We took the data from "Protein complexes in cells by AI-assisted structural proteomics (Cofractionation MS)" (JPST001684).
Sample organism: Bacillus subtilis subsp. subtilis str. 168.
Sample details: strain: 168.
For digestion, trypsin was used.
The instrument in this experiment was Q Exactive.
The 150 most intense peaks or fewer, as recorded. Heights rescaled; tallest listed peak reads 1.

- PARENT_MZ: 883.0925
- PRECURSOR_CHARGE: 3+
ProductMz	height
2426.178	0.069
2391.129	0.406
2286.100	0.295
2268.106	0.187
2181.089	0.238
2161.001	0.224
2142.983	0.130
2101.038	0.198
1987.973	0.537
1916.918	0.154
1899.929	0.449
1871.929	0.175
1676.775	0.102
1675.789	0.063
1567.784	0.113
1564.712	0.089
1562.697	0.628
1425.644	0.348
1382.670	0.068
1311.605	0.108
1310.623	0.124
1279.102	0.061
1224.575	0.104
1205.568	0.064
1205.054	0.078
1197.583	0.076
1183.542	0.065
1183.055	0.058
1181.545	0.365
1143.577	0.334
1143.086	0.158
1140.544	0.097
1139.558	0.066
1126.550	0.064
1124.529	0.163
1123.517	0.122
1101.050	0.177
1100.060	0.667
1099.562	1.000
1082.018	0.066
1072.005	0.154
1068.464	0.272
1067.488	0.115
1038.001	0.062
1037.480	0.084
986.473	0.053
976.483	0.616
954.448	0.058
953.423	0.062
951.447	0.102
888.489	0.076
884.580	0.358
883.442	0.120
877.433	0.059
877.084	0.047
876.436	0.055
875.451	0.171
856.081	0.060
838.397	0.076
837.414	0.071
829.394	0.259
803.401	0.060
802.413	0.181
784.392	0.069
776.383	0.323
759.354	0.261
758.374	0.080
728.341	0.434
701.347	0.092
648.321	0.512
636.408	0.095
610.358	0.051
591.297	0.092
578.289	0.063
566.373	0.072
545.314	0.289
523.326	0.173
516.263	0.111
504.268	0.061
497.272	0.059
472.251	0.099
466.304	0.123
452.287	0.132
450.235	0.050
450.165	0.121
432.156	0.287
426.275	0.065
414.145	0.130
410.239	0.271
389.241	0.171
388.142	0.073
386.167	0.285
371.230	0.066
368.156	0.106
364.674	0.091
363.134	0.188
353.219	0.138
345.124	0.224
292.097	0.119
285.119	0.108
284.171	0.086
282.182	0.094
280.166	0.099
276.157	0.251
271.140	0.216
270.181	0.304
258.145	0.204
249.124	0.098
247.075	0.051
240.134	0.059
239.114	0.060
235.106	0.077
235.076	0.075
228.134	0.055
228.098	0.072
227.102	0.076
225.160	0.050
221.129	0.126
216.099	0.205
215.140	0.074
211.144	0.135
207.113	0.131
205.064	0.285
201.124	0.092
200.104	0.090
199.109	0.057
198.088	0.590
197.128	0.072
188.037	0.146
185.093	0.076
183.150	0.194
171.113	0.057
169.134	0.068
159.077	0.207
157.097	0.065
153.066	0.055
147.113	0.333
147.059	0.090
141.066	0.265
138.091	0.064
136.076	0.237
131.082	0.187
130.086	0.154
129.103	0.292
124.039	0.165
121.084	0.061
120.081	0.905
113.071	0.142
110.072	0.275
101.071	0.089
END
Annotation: immonium Q = 101.071, immonium H = 110.072, y1-H2O = 129.103, y1-NH3 = 130.086, a2 = 131.082, immonium Y = 136.076, b2-H2O = 141.066, y1 = 147.113, int SP-CO = 157.097, b2 = 159.077, int PL-CO = 183.150, int SP = 185.093, b3-H2O = 198.088, int AQ = 200.104, int TV = 201.124, int GM[Oxidation] = 205.064, int PL = 211.144, b3 = 216.099, int VQ = 228.134, int M[Oxidation]S = 235.076, y2-H2O = 258.145, y2 = 276.157, int PLA = 282.182, int GM[Oxidation]S = 292.097, b4-H2O = 345.124, b4 = 363.134, y3-H2O = 371.230, b5-CH4SO = 386.167, y3 = 389.241, int PLAQ = 410.239, int LAQI = 426.275, b5-H2O = 432.156, b5 = 450.165, y4 = 504.268, int PLAQI = 523.326, y5 = 591.297, int PLAQIL = 636.408, y6 = 648.321, y7-H2O = 758.374, y7-NH3 = 759.354, y7 = 776.383, y15-H2O^2 = 829.394, y15^2 = 838.397, y8 = 875.451, p-H2O^3 = 877.084, p-NH3^3 = 877.433, y9 = 976.483, y20^2 = 1099.562, y20^2 13C = 1100.060, y10 = 1139.558, y21^2 = 1143.086, y12 = 1310.623, y13 = 1425.644, y14 = 1562.697, y15 = 1675.789, b18 = 1871.929, y17-NH3 = 1899.929, y17 = 1916.918, y18 = 1987.973, y19 = 2101.038, y20-NH3 = 2181.089, y21-NH3 = 2268.106
Interpretation: GTGM[Oxidation]SPLAQILHDNGYTVQGSDIEK
Estimated confidence: 0.99
Modified residues: oxidation on M4
Theoretical neutral mass: 2646.2595 Da
Intensity explained: 56%
Cleavages seen: 21 of 24
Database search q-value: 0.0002
Protein match: UDP-N-acetylmuramate--L-alanine ligase (murC, P40778)
Protein positions: 11-35
Protein's organism: Bacillus subtilis
Observed mass: 2646.256 Da